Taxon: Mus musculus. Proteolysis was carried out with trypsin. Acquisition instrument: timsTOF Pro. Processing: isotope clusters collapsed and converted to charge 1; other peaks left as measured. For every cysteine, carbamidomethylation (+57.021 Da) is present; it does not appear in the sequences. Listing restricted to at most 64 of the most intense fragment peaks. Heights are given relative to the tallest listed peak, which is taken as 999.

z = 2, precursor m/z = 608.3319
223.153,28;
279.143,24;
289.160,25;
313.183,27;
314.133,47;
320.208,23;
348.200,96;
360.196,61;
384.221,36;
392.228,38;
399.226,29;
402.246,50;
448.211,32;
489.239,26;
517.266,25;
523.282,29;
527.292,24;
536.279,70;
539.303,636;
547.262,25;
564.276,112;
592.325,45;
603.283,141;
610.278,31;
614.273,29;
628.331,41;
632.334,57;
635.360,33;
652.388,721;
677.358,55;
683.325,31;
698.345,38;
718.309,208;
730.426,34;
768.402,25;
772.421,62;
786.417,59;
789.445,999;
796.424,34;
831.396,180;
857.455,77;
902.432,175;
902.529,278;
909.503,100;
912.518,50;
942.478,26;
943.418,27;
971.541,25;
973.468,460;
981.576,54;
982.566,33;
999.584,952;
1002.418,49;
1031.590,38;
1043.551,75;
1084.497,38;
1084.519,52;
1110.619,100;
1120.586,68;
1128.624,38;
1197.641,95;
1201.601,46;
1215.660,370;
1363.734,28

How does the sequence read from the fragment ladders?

The precursor appears at m/z 608.3319 with charge 2+; its neutral mass is 1214.649 Da.

y series | from C-terminus | start H2O + H+ (19.018):
y? 402.246: +383.228 = a stretch of undetermined residues
y? 539.303: +137.057 = H
y? 652.388: +113.085 = L/I
y? 789.445: +137.057 = H
y? 902.529: +113.084 = L/I
y? 999.584: +97.055 = P
y? 1128.624: +129.040 = E
What remains between the final y ion and the whole peptide (MH+)? 87.03 = S

Reading from the N-terminal end, the b series starts at a proton (1.007):
b? 314.133: +313.126 = a stretch of undetermined residues
b? 564.276: +250.143 = tentatively H + L/I, order unknown
b? 677.358: +113.082 = L/I
b? 942.478: +265.120 = tentatively H + Q, order unknown
From the last b ion to the whole peptide (MH+, less water): 255.17 = tentatively R + V, order unknown

From b 942.478, y 402.246 and the neutral mass: 128.06 = Q

What the steps support is SEPLHLHQ[255.17 Da]; they leave the rest open. Any L could be I.

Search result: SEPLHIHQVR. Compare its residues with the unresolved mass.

VR accounts for the 255.17 gap (calc. 255.170).
Its calculated mass is 1214.652 Da, and the precursor gives 1214.649.

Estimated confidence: 0.99
Fragment annotation:
- y3+, 402.246
- y4+, 539.303
- y5+, 652.388
- y6+, 789.445
- y7+, 902.529
- y8+, 999.584
- y9+, 1128.624
- b3+, 314.133
- b5+, 564.276
- b6+, 677.358
- b8+, 942.478
- y5-NH3+, 635.360
- y6-NH3+, 772.421
- y9-H2O+, 1110.619
- a5+, 536.279
- precursor+, 1215.660
- internal-PLH, 348.200